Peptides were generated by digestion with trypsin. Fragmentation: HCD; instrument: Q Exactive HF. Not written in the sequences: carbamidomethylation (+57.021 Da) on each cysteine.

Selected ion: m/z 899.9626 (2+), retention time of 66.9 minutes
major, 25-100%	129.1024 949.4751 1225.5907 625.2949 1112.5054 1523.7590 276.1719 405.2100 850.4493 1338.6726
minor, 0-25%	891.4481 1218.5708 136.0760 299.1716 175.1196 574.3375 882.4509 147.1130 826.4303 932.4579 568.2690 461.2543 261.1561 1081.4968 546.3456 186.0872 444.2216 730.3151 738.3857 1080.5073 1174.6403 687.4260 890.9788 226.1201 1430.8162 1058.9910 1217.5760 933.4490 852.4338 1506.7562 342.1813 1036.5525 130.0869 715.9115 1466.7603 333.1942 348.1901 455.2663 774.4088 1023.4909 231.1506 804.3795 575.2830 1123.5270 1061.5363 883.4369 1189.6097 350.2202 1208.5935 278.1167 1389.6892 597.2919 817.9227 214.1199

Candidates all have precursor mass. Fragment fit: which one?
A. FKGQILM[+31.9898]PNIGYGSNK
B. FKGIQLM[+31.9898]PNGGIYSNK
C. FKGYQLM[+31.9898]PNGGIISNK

Option A.

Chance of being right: 0.90
Fragment assignments:
m/z 147.1130: y1
m/z 261.1561: y2
m/z 348.1901: y3
m/z 405.2100: y4
m/z 568.2690: y5
m/z 625.2949: y6
m/z 738.3857: y7
m/z 852.4338: y8
m/z 949.4751: y9
m/z 1112.5054: y10
m/z 1225.5907: y11
m/z 1338.6726: y12
m/z 1523.7590: y14
m/z 826.4303: y15^2
m/z 276.1719: b2
m/z 333.1942: b3
m/z 461.2543: b4
m/z 574.3375: b5
m/z 687.4260: b6
m/z 850.4493: b7
m/z 1061.5363: b9
m/z 1174.6403: b10
m/z 129.1024: y1-18
m/z 130.0869: y1-17
m/z 932.4579: y9-17
m/z 817.9227: y15-17^2
m/z 444.2216: b4-17
m/z 546.3456: a5
m/z 891.4481: prec-17^2
m/z 186.0872: int(GQ)
m/z 278.1167: int(GYG)
m/z 299.1716: int(GQI)
m/z 136.0760: Y immonium